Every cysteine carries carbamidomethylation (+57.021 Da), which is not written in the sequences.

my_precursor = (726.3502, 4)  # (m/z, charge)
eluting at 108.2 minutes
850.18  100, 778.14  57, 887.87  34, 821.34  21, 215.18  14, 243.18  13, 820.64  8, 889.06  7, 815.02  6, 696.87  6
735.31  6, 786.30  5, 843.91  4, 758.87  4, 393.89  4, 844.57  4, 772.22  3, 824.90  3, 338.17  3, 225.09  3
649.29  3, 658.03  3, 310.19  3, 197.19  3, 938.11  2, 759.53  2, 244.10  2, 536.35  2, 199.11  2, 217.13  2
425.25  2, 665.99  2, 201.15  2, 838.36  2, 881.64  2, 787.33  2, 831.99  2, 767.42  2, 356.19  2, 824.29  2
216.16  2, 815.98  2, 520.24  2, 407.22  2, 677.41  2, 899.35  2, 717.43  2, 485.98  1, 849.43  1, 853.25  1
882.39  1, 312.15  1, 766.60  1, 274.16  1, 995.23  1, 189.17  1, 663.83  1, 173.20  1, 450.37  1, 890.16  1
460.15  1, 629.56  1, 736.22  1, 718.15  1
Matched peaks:
- 649.29: y(5)
- 786.30: y(6)
- 393.89: y(6)^2+
- 536.35: y(9)^2+
- 938.11: y(16)^2+
- 778.14: y(21)^3+
- 820.64: y(22)^3+
- 850.18: y(23)^3+
- 243.18: b(2)
- 759.53: b(14)^2+
- 338.17: b(3)-H2O
- 425.25: b(4)-H2O
- 215.18: a(2)
- 787.33: y(6) isotope
Potential peptides:
* ELISEGADVNVKDFAGWTALHEACNR - confident
Molecular formula: C125H192N36O42S | Bonds covered: 9 of 25 | Protein match: Ankyrin repeat domain-containing protein 11 (Ankrd11, E9Q4F7) | Protein's organism: Mus musculus | Order not shown by the fragments: E1-L2, G6-N10, V11-F14, A15-W17, T18-L20, E22-R26

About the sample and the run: Organism(s): Mus musculus. Conditions of this sample: material: cells; treatment: bait: wild-type EGFP-ANKRD11. The proteins were cleaved with trypsin. Fragmentation was carried out by HCD. MS2 resolution: low (0.5 m/z tolerance).